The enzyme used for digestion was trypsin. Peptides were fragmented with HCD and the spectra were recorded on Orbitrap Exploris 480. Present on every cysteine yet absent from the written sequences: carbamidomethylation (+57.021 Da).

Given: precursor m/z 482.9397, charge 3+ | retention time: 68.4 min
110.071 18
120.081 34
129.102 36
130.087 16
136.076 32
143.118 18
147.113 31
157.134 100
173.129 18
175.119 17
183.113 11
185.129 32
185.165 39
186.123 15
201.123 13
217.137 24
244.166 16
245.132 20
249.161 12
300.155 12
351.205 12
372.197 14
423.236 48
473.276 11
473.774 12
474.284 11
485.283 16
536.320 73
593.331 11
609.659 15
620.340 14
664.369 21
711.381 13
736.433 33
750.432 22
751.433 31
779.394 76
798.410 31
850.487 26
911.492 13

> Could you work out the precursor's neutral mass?
The expression (m/z − 1.00728) × 3 evaluates to 1445.797 Da.

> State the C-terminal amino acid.
R = arginine.

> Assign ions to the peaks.
175.119  y1
423.236  y3
536.320  y4
736.433  y6
372.197  b3
485.283  b4
711.381  b6
798.410  b7
911.492  b8
664.369  y11-H2O++
120.081  imm. F

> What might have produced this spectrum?
TNRIPESIITFR
Match probability: 0.99
Likely co-fragmented peptide: ALDALEGFK, charge 2, m/z 482.26; its peaks: y1 147.113, b2 185.129, b3 300.155, y3 351.205, y5 593.331, y7 779.394